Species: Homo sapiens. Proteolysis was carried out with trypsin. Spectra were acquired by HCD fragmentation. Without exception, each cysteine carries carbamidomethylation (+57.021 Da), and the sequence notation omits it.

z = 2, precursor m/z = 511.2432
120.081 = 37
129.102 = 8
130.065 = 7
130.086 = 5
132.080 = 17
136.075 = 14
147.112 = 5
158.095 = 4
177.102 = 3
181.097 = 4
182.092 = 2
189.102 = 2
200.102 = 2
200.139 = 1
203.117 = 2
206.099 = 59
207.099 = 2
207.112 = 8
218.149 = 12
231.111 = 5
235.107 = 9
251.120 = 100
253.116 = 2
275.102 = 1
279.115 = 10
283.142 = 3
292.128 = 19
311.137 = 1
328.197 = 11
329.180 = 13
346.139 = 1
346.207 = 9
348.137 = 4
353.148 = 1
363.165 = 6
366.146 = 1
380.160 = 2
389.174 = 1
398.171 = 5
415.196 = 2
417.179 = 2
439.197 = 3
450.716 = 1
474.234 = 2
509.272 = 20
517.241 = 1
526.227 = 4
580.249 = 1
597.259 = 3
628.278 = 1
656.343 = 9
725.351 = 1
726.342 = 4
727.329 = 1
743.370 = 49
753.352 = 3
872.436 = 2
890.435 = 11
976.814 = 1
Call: MFSFYQAK - almost certain, 99%
Chemical formula: C49H68N10O12S
Precursor error: -2.0 ppm
Intensity explained: 74%
Protein: Protein FAM135B (FAM135B, Q49AJ0)
Position in protein: 1092-1099
Protein's organism: Homo sapiens
Neutral mass: 1020.472 Da
Order taken from the database: none
Ion assignments:
120.081 = 37 Imm-F
129.102 = 8 y1-18
130.065 = 7 ?
130.086 = 5 y1-17
132.080 = 17 ?
136.075 = 14 Imm-Y
147.112 = 5 y1
158.095 = 4 ?
177.102 = 3 ?
181.097 = 4 ?
182.092 = 2 ?
189.102 = 2 ?
200.102 = 2 int(QA)
200.139 = 1 y2-18
203.117 = 2 ?
206.099 = 59 ?
207.099 = 2 ?
207.112 = 8 int(FS-28)
218.149 = 12 y2
231.111 = 5 ?
235.107 = 9 int(FS)
251.120 = 100 a2
253.116 = 2 ?
275.102 = 1 ?
279.115 = 10 b2
283.142 = 3 int(FY-28)
292.128 = 19 int(YQ)
311.137 = 1 int(FY)
328.197 = 11 y3-18
329.180 = 13 y3-17
346.139 = 1 ?
346.207 = 9 y3
348.137 = 4 b3-18
353.148 = 1 ?
363.165 = 6 int(YQA)
366.146 = 1 b3
380.160 = 2 int(SFY-18)
389.174 = 1 ?
398.171 = 5 int(SFY)
415.196 = 2 ?
417.179 = 2 ?
439.197 = 3 int(FYQ)
450.716 = 1 ?
474.234 = 2 ?
509.272 = 20 y4
517.241 = 1 ?
526.227 = 4 int(SFYQ)
580.249 = 1 ?
597.259 = 3 ?
628.278 = 1 ?
656.343 = 9 y5
725.351 = 1 ?
726.342 = 4 y6-17
727.329 = 1 ?
743.370 = 49 y6
753.352 = 3 ?
872.436 = 2 ?
890.435 = 11 y7
976.814 = 1 ?